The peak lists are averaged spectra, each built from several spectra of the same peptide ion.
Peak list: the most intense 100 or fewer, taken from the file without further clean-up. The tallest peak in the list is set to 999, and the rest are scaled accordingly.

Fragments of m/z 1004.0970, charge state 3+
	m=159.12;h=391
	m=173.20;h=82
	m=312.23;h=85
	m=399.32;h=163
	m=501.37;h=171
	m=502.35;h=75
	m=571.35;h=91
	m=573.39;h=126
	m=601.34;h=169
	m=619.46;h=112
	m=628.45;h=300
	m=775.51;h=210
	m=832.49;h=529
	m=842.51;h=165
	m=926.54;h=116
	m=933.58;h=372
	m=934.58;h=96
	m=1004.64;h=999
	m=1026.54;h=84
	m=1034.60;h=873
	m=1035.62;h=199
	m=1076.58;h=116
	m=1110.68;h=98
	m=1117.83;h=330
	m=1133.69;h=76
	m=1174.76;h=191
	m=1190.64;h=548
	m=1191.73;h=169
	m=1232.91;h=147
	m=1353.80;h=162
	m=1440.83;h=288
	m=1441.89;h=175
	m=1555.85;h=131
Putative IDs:
* ASSDWVMGSMMNGTDSYGVTTGFGATSHR: very strong
Mods: none
Calculated mass: 3009.2691 Da
Intensity explained: 63%
Order not shown by the fragments: A1-W5, V6-M7, G8-T14, A25-T26, H28-R29
Matched peaks:
312.23  y2
399.32  y3
571.35  y5
628.45  y6
775.51  y7
832.49  y8
933.58  y9
934.58  y9 M+1
1034.60  y10
1035.62  y10 M+1
1117.83  y22^2
1133.69  y11
1190.64  y12
1191.73  y12 M+1
1232.91  y24^2
1353.80  y13
1440.83  y14
1441.89  y14 M+1
1555.85  y15

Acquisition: Species: Zea mays. Ion dissociation was performed by HCD. Fragment m/z values are accurate only to about 0.5.